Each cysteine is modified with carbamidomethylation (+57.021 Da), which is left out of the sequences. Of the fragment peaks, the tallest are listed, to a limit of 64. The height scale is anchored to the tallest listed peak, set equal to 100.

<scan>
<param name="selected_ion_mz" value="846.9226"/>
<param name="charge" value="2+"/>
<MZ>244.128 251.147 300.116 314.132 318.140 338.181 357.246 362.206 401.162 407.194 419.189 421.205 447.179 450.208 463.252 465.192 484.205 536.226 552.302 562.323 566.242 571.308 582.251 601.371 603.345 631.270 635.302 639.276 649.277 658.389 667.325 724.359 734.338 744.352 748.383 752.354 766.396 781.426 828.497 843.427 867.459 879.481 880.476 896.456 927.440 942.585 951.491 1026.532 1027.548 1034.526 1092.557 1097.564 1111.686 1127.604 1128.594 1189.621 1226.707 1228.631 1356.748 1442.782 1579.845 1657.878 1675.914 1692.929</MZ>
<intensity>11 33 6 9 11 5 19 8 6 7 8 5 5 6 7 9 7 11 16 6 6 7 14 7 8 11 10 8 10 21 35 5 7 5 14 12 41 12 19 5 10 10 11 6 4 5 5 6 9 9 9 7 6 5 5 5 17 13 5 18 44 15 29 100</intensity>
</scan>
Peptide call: FSTETTFLVDKYEI
ID confidence: high
Modifications: none
Precursor error: +0.7 ppm
Share of listed intensity explained: 26%
Backbone bonds with an ion: 6 of 13
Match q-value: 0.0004
Source protein: Coatomer subunit delta (Arcn1, Q5XJY5)
Protein positions: 497-510
Taxon: Mus musculus
Residues the ladder does not order: F1-E4, T6-F7, K11-I14
Explained peaks: 318.140: b3-H2O; 362.206: TFL internal; 407.194: DKY internal; 421.205: KYE internal; 447.179: b4-H2O; 463.252: TTFL internal; 465.192: b4; 552.302: y4; 566.242: b5; 649.277: b6-H2O; 667.325: y5; 748.383: y6-H2O; 766.396: y6; 879.481: y7; 927.440: b8; 1127.604: y9; 1228.631: y10

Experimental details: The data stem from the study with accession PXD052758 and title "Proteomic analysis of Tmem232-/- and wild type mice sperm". The origin of the sample is Mus musculus. Conditions of this sample: material: sperm from caudal epididymis; time: 8 weeks old; multiplexed genotypes: Tmem232 knockout and wild type. The sample was digested using trypsin. Instrument of acquisition: timsTOF Pro. Processing: isotope clusters collapsed and converted to charge 1; other peaks left as measured.